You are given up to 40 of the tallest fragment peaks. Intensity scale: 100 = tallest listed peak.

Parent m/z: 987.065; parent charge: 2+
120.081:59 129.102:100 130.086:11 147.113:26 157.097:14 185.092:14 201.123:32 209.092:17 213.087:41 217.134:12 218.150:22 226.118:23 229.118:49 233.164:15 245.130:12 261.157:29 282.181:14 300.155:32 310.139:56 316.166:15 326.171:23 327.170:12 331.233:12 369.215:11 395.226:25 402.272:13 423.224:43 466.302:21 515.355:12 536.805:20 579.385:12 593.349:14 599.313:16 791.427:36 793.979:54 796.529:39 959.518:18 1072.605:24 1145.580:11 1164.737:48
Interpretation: DLASPPDLPTAVPAILALAK, near certain, 99%
Modifications: none; Formula: C91H153N21O27; Calculated monoisotopic mass: 1972.1245 Da; Bond coverage: 10 of 19; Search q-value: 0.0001; From protein: Deoxyhypusine hydroxylase (lia1, Q7S891); Position in protein: 199-218; Species: Neurospora crassa; Residues whose order the peaks leave open: D1-L2, P5-L8, P9-V12, P13-I15
Annotated peaks:
  129.102 y1-H2O
  130.086 y1-NH3
  147.113 y1
  201.123 a2
  218.150 y2
  229.118 b2
  282.181 int. PAI
  300.155 b3
  310.139 int. PPD
  326.171 int. PDL
  331.233 y3
  369.215 int. LASP
  402.272 y4
  423.224 int. PPDL
  466.302 int. PAILA
  515.355 y5
  579.385 int. PAILAL
  793.979 y16^2
  796.529 y8
  1164.737 y12

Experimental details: Sample species: Neurospora crassa. Sample details: strain: FGSC 2489; genotype: wild type; medium: Vogel's salts, pre-grown on 2% sucrose; treatment: glucomannodextrins; dose: 2 mM; time: 2 minute. Proteins were proteolysed with trypsin. Note that the instrument was Q Exactive.